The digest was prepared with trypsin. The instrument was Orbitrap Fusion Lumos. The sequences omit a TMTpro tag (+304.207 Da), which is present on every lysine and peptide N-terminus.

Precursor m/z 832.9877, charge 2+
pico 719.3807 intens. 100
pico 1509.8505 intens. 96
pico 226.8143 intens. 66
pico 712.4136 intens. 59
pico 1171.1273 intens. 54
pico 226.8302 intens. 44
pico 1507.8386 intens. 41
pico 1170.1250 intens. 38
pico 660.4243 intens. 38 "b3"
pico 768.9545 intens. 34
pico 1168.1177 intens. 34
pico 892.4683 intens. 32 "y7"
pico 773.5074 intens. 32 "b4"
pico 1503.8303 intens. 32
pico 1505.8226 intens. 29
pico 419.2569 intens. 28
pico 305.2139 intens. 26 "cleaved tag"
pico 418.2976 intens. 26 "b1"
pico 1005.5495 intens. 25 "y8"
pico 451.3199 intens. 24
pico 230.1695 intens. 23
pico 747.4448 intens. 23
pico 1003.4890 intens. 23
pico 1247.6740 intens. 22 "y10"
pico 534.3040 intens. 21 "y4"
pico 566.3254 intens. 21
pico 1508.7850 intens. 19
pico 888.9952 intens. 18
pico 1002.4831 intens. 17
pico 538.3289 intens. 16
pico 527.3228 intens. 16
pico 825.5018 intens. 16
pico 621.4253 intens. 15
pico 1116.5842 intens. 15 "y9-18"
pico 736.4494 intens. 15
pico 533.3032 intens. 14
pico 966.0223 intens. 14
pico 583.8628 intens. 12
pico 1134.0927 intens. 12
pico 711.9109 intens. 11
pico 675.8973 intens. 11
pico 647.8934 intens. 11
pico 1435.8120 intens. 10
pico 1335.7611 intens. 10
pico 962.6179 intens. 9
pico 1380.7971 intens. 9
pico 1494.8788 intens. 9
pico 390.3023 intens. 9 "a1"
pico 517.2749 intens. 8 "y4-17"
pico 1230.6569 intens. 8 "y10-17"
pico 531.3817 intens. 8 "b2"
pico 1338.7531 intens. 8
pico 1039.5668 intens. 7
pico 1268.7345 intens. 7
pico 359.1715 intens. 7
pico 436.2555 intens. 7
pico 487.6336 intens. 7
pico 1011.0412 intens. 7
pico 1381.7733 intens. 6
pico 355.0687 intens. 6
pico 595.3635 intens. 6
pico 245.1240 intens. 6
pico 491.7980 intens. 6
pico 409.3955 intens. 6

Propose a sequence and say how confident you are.
LLEIPFNPVYR [98%]

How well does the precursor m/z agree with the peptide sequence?
A theoretical m/z of 832.9884 puts the error at -0.8 ppm.

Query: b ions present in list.
b1, b2, b3 and b4.